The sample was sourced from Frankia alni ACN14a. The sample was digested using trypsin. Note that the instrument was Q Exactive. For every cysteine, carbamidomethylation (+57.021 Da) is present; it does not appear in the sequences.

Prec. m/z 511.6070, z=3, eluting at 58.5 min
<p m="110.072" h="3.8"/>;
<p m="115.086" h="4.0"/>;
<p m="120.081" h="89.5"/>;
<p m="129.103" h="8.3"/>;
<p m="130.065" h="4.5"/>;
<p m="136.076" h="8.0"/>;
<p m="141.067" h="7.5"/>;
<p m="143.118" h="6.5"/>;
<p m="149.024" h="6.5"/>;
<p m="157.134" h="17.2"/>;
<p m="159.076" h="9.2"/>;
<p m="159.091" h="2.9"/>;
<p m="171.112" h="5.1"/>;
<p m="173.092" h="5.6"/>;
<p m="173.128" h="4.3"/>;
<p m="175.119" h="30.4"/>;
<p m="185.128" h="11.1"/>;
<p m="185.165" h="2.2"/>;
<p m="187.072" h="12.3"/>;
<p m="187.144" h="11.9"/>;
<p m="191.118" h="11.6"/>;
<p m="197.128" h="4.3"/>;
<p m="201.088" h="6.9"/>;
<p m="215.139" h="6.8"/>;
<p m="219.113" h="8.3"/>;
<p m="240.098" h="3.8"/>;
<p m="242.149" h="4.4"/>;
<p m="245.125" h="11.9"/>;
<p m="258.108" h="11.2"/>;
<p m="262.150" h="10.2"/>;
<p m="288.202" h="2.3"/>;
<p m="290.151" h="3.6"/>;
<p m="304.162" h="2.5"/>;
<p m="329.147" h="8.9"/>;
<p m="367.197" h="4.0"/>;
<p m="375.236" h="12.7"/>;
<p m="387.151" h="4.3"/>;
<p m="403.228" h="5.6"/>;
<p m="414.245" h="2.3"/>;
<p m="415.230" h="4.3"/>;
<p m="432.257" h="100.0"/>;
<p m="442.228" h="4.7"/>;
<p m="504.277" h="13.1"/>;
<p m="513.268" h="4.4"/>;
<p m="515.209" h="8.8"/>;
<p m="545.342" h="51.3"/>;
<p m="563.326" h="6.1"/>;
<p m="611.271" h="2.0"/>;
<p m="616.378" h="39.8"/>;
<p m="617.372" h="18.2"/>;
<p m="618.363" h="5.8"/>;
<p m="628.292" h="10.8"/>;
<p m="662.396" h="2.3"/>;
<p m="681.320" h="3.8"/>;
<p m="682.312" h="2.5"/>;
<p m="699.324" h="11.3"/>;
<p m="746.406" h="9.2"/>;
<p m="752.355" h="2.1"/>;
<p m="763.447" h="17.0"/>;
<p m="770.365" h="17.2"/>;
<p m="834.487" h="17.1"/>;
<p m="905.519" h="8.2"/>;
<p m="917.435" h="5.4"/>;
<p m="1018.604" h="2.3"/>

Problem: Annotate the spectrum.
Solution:
y1	175.119
y2	262.150
y3	375.236
y4	432.257
y5	545.342
y6	616.378
y7	763.447
y8	834.487
y9	905.519
y10	1018.604
b2	187.072
b3	258.108
b4	387.151
b5	515.209
b6	628.292
b7	699.324
b8	770.365
b9	917.435
y2-NH3	245.125
y4-H2O	414.245
y4-NH3	415.230
b3-H2O	240.098
b6-NH3	611.271
b7-H2O	681.320
b7-NH3	682.312
b8-H2O	752.355
a2	159.076
int LG-CO	143.118
int LA-CO	157.134
int LG	171.112
int AE-CO	173.092
int LA	185.128
int AF-CO	191.118
int AE	201.088
int AF	219.113
int QL	242.149
int AAF	290.151
int AEQ	329.147
int AEQL	442.228
immonium F	120.081

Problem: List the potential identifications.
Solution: ADAEQLAAFALGISR
Assignment confidence: 0.99
Next best: nothing close

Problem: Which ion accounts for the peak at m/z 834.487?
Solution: mz=834.487; ion=y8; description=the last 8 residues (AFALGISR), charge 1+